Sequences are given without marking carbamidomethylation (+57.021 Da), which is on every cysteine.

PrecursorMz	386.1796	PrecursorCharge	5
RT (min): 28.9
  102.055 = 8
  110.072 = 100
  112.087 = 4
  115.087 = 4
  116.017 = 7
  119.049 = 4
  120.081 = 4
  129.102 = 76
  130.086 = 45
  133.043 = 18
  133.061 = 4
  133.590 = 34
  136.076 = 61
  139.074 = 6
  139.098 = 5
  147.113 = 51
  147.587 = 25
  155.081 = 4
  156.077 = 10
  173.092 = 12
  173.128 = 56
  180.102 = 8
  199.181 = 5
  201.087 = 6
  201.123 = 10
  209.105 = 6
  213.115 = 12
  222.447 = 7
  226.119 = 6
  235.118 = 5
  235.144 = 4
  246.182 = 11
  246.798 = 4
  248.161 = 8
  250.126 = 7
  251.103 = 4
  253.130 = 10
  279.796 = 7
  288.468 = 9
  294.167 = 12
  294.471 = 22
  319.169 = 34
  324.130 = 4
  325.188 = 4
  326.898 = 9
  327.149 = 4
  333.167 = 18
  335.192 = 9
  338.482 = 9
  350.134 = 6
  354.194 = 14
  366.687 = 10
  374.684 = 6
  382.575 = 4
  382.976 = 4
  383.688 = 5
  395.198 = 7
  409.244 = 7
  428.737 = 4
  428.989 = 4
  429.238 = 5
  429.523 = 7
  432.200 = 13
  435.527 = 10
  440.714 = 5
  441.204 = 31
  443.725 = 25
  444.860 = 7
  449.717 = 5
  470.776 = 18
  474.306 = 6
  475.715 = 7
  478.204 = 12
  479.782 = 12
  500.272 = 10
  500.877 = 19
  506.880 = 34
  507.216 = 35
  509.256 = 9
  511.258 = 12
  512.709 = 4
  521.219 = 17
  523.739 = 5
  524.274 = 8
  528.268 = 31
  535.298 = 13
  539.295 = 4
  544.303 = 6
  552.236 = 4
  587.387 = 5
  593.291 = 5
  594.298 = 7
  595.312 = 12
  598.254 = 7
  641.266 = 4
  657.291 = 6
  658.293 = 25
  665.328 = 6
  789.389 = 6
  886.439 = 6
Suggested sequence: RHYAHTDCPGHADYVK (confidence 99%)
PTMs: only the fixed ones; Molecular formula: C83H119N27O25S; Calculated monoisotopic mass: 1925.8591 Da; Bond coverage: 13 of 15; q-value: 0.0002; Species: Homo sapiens; Precursor neutral mass: 1925.862 Da
Ions assigned: 110.072 [Imm-H] | 129.102 [y1-H2O] | 136.076 [Imm-Y] | 147.113 [y1] | 130.086 [y1-NH3] | 507.216 [b13^3 iso1] | 506.880 [b13^3] | 441.204 [b7^2] | 528.268 [b4] | 147.587 [b2^2] | 443.725 [y8^2] | 294.471 [b7^3] | 133.043 [Imm-C(cam)] | 333.167 [b5^2] | 521.219 [b8^2] | 432.200 [b7-H2O^2] | 294.167 [b2] | 595.312 [y5] | 478.204 [int(PGHAD)] | 246.182 [y2] | 500.272 [a4] | 366.687 [y6^2] | 524.274 [y4] | 444.860 [b11^3] | 395.198 [y7^2] | 598.254 [b10^2] | 409.244 [y3] | 222.447 [b5^3] | 350.134 [int(ADY)] | 374.684 [b6-H2O^2] | 209.105 [int(AH)] | 886.439 [y8] | 665.328 [b5] | 139.074 [b2-NH3^2] | 789.389 [y7] | 429.238 [a3] | 383.688 [b6^2] | 523.739 [y9^2] | 641.266 [int(PGHADY)] | 155.081 [int(PG)] | 112.087 [Imm-R-NH3] | 324.130 [int(HAD)] | 512.709 [b8-NH3^2] | 382.575 [parent-H2O^5]

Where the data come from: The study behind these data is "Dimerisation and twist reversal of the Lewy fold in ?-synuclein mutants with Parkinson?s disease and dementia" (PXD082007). The sample was taken from Homo sapiens. Recorded for this sample: material: brain; extract: sarkosyl-insoluble fraction; method: label-free LC-MS/MS, Q Exactive Plus. The digestion used trypsin. Precursors were fragmented using HCD.